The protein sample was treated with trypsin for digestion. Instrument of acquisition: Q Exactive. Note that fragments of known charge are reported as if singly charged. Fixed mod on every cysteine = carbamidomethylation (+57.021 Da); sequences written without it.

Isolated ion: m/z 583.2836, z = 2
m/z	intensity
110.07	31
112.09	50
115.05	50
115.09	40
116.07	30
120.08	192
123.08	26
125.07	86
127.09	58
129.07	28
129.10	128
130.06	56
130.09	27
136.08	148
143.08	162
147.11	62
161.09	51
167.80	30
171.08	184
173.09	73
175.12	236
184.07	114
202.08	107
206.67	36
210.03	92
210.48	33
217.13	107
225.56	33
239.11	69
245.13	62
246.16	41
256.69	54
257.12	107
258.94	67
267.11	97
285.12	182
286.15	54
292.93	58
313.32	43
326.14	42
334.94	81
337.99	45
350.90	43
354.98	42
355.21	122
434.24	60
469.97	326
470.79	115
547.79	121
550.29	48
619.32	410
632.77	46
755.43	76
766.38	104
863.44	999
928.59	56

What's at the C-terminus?
R, that is, arginine.

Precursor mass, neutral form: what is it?
In daltons, 1164.553, from (m/z − 1.00728) × 2.

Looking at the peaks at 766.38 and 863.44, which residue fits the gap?
Gap 97.06: proline (P), residue mass 97.05.

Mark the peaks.
175.12: y1 +R, 434.24: y4 +TAS, 619.32: y6 +GQ, 766.38: y7 +F, 863.44: y8 +P, 115.05: b2 +GG, 202.08: b3 +S, 245.13: y2-NH3, 184.07: b3-H2O, 285.12: b4-H2O, 173.09: int TA, 112.09: Imm-R-NH3, 120.08: Imm-F

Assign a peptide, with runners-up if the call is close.
GGSTPFGQTASR - very high, 99%

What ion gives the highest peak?
Ion: y8. m/z: 863.44. Corresponds to the last 8 residues (PFGQTASR), charge 1+.